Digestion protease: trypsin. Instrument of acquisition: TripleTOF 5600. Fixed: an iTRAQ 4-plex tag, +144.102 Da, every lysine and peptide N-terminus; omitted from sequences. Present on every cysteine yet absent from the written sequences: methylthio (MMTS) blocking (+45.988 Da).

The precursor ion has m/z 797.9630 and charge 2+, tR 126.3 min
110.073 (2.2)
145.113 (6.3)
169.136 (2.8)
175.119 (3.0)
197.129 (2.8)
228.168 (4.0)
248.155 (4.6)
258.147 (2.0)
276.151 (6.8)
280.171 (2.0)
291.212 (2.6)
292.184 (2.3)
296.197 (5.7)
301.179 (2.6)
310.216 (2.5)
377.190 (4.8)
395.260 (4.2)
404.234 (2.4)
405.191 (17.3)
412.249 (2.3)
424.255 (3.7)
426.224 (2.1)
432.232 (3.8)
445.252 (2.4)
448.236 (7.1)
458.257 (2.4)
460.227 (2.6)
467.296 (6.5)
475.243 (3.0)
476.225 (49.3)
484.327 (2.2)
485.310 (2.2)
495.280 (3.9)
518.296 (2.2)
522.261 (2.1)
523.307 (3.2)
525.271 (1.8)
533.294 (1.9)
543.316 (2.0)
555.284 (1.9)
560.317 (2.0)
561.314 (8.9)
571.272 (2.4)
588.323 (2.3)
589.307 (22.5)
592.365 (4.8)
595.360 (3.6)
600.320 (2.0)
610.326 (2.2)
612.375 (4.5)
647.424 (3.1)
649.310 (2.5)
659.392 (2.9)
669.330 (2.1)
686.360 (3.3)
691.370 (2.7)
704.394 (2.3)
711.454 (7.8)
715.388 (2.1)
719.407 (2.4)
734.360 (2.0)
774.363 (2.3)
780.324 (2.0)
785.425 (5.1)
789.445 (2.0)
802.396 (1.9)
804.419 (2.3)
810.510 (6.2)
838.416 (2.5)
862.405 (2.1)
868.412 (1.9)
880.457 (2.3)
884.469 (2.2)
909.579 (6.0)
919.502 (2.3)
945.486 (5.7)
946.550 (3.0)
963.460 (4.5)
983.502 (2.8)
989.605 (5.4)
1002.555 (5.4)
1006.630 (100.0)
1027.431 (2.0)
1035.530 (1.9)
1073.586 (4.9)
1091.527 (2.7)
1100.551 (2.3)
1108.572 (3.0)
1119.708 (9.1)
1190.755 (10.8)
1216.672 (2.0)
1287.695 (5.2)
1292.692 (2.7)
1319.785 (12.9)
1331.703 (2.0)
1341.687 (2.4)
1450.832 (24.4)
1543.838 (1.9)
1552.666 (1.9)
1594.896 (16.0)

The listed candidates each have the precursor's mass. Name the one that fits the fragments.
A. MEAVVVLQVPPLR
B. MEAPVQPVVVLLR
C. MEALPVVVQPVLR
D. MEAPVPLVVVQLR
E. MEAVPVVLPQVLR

C; MEALPVVVQPVLR. Tally of matched b and y ions: 7 for A, 7 for B, 16 for C, 7 for D and 8 for E.

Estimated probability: 0.99
Marked peaks:
y1	175.119
a1	248.155
b1	276.151
int PVV	296.197
a2	377.190
int PVVV	395.260
b2	405.191
a3	448.236
y4-NH3	467.296
b3	476.225
y4	484.327
a4	561.314
b4	589.307
y5-NH3	595.360
y5	612.375
b5	686.360
y6	711.454
b6	785.425
precursor-NH3++	789.445
y7	810.510
y8	909.579
y9-NH3	989.605
y9	1006.630
y10	1119.708
y11	1190.755
y12	1319.785